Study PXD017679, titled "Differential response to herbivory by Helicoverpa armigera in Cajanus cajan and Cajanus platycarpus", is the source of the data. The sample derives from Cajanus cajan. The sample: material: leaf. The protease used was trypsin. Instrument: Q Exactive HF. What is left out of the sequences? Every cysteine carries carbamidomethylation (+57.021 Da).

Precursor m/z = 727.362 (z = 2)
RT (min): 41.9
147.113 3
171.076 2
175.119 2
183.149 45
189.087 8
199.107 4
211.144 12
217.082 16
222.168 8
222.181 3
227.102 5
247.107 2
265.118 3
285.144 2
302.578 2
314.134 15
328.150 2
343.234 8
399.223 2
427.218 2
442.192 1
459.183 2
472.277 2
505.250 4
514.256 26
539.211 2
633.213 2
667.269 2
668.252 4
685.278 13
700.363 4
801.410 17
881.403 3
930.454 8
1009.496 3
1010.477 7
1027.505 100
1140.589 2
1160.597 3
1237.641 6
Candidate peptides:
1. SEPIPETNNEPVK | 0.99
Formula: C62H100N16O24
Calculated monoisotopic mass: 1452.7096 Da
Share of listed intensity explained: 89%
Backbone bonds with an ion: 9 of 12
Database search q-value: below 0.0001
Source protein: Protein disulfide-isomerase (KK1_003181, A0A151SQ13)
Residues: 381-393
Protein's organism: Cajanus cajan
Fragment ions: y1 at 147.113; y3 at 343.234; y4 at 472.277; y6 at 700.363; y7 at 801.410; y8 at 930.454; y9 at 1027.505; y9^2+ at 514.256; y10 at 1140.589; y11 at 1237.641; b2 at 217.082; b3 at 314.134; b4 at 427.218; y9-H2O at 1009.496; y9-NH3 at 1010.477; y9-H2O^2+ at 505.250; a2 at 189.087; a4 at 399.223; int PI-CO at 183.149; int EP-CO at 199.107; int PI at 211.144; int EP at 227.102; int PET at 328.150; int PETN at 442.192; int ETNN at 459.183; int PETNNE at 685.278